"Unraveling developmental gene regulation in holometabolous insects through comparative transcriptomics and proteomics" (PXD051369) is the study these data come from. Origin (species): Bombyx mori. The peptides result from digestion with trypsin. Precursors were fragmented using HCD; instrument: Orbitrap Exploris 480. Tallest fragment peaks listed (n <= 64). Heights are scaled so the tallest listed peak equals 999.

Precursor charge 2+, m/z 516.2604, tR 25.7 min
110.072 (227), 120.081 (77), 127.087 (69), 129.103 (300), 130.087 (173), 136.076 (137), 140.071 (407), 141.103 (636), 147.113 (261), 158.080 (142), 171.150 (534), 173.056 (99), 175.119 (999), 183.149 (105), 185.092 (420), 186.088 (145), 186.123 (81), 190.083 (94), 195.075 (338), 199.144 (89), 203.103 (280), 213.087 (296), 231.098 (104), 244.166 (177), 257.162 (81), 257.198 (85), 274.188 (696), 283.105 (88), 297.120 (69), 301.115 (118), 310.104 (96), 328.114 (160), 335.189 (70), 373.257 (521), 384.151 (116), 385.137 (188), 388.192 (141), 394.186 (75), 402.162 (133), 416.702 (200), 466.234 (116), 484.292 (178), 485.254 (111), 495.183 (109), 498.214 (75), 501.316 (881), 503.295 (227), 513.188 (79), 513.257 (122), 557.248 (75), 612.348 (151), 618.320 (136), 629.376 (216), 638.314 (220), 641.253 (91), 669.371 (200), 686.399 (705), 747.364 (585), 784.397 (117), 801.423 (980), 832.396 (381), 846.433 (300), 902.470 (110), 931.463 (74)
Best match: ETDGQQVVR
Certainty: 99%
Mods: none | Calculated monoisotopic mass: 1030.5043 Da | Backbone bonds with an ion: 8 of 8 | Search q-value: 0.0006 | Order taken from the database: none
Peak identities:
y1: 175.119
y2: 274.188
y3: 373.257
y4: 501.316
y5: 629.376
y6: 686.399
y7: 801.423
y8: 902.470
b2: 231.098
y2-NH3: 257.162
y4-NH3: 484.292
y5-NH3: 612.348
y6-NH3: 669.371
y6-NH3 2+: 335.189
y7-NH3: 784.397
b2-H2O: 213.087
b3-H2O: 328.114
b4-H2O: 385.137
b6-H2O: 641.253
a2: 203.103
int(VV-CO): 171.150
int(DG): 173.056
int(GQ): 186.088
int(VV): 199.144
int(DGQ): 301.115
int(TDGQ): 402.162